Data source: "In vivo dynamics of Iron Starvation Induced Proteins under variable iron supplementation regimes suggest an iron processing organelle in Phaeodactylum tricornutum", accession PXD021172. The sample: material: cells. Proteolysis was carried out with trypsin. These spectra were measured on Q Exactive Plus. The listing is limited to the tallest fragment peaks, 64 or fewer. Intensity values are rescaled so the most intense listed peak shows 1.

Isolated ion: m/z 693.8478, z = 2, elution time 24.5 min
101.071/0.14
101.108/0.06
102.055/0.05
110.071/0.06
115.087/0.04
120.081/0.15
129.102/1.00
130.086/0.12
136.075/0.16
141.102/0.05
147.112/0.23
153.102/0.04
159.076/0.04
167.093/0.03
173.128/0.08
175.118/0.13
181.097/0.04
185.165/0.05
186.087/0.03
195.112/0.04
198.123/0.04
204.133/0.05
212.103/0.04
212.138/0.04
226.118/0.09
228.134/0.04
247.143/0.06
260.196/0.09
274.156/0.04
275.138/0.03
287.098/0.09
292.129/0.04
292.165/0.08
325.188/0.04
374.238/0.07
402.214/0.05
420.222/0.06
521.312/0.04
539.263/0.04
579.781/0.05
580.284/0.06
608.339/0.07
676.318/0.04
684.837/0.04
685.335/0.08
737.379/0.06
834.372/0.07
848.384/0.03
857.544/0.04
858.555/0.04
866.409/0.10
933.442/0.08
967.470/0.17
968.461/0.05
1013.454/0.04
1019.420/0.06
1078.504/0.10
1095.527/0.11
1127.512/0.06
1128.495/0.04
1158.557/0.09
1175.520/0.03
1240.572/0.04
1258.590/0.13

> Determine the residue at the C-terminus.
Lysine (K).

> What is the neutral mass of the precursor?
The value is 1385.681 Da, the product of (m/z − 1.00728) and 2.

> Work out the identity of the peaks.
147.112 is y1 +K, 260.196 is y2 +L, 374.238 is y3 +N, 608.339 is y5 +SF, 737.379 is y6 +E, 967.470 is y8 +TE, 1095.527 is y9 +Q, 1258.590 is y10 +Y, 292.165 is b2 +KY, 420.222 is b3 +Q, 1013.454 is b8, 1240.572 is b10 +NL, 129.102 is y1-H2O, 130.086 is y1-NH3, 1078.504 is y9-NH3, 539.263 is y9-H2O++, 274.156 is b2-H2O, 275.138 is b2-NH3, 402.214 is b3-H2O, 101.108 is a1, 684.837 is precursor-H2O++, 685.335 is precursor-NH3++, 228.134 is int. NL, 292.129 is int. YQ, 101.071 is imm Q, 102.055 is imm E, 120.081 is imm F, 136.075 is imm Y

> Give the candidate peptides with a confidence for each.
KYQTEESFNLK
Reliability: very strong
Also possible: -